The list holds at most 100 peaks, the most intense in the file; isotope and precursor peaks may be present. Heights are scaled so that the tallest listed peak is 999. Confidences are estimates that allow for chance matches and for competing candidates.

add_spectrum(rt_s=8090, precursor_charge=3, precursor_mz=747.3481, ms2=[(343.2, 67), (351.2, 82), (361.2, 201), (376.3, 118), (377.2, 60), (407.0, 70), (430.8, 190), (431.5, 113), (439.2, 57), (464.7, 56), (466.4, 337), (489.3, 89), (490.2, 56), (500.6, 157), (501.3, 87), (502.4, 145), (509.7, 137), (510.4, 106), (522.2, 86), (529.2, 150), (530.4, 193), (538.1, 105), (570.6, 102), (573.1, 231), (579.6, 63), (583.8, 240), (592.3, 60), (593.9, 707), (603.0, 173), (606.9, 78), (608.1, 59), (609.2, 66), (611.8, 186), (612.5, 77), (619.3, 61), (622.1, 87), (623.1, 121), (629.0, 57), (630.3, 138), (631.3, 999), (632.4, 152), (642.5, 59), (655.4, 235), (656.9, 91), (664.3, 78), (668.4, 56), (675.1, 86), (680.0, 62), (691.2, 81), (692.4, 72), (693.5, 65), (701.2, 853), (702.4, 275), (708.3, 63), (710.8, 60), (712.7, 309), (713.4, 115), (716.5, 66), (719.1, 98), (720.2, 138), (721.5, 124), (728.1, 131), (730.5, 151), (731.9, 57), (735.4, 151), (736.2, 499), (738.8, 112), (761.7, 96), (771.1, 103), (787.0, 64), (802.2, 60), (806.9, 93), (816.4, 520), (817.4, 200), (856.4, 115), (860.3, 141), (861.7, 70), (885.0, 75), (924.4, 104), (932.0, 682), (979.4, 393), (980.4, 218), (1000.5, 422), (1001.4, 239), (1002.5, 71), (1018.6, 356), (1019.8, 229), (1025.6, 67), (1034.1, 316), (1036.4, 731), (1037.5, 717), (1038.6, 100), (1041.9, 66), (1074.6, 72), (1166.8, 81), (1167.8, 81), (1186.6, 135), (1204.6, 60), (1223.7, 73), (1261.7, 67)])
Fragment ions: 701.2: y5, 351.2: y5(2+), 816.4: y6, 979.4: y7, 1036.4: y8, 611.8: y9(2+), 655.4: y10(2+), 466.4: b6(2+), 1018.6: b7, 1204.6: b8, 1261.7: b9, 631.3: b9(2+), 712.7: b10(2+), 343.2: y2-H2O, 1000.5: b7-H2O, 1186.6: b8-H2O, 593.9: b8-H2O(2+), 361.2: y2 or b1, 489.3: y3 or b2, 603.0: b8(2+) or y9-H2O(2+), 702.4: y5+i, 817.4: y6+i, 980.4: y7+i, 1019.8: b7+i
Putative peptide: (tmt)-MQEELASWGYDPDQWR, probability 99%
Modified residues: a TMT 6/10/11-plex tag on the N-terminus
Precursor error: +0.8 ppm
Intensity explained: 46%
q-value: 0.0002
Protein match: Membrane protein YdfJ (PAPYR_6054, A0ABQ8UNB8)
Taxon: Paratrimastix pyriformis
Observed mass: 2239.022 Da
Order not fixed by the main ion series: M1-A6, P12-R16

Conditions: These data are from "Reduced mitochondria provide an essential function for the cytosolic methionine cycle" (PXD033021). Origin (species): Paratrimastix pyriformis. Digestion enzyme: trypsin. Mass spectrometer Orbitrap Fusion, fragmentation CID. Fragment m/z values are accurate only to about 0.5.